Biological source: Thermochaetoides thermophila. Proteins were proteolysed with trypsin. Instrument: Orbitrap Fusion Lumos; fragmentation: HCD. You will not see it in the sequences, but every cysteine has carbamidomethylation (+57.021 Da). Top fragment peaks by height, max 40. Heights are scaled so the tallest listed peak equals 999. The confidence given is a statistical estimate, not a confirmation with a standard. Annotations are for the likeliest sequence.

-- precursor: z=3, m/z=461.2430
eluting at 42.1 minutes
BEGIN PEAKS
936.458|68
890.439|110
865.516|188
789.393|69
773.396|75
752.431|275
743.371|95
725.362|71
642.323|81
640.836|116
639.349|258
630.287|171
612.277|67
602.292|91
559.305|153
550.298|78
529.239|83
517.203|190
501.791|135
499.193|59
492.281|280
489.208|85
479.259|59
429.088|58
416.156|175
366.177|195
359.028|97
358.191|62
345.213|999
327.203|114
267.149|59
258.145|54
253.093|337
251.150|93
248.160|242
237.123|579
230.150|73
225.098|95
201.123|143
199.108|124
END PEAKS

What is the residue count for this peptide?
Peptide length = 11 residues.

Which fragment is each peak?
199.11  int PT
225.10  int DH-CO
230.15  y2-H2O
237.12  a2
248.16  y2
251.15  int HL
253.09  int DH
327.20  y3-H2O
345.21  y3
366.18  int DHL
416.16  int YDH
479.26  int DHLL
489.21  a4
492.28  y4
499.19  b4-H2O
501.79  y8 2+
517.20  b4
529.24  int YDHL
550.30  y9-H2O 2+
559.31  y9 2+
602.29  a5
612.28  b5-H2O
630.29  b5
639.35  y5
640.84  y10 2+
725.36  b6-H2O
743.37  b6
752.43  y6
865.52  y7
890.44  b7

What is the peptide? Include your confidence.
TYDHLLFFPTK, probability 0.99

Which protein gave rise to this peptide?
Dolichyl-diphosphooligosaccharide--protein glycosyltransferase subunit WBP1 (CTHT_0008130, G0RZZ1, Chaetomium thermophilum), residues 78 to 88.

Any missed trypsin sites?
None.

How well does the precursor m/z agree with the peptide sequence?
Calculation gives m/z 461.2432, hence an error of -0.4 ppm.

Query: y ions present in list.
y2, y3, y4, y5, y6, y7, y8, y9 and y10.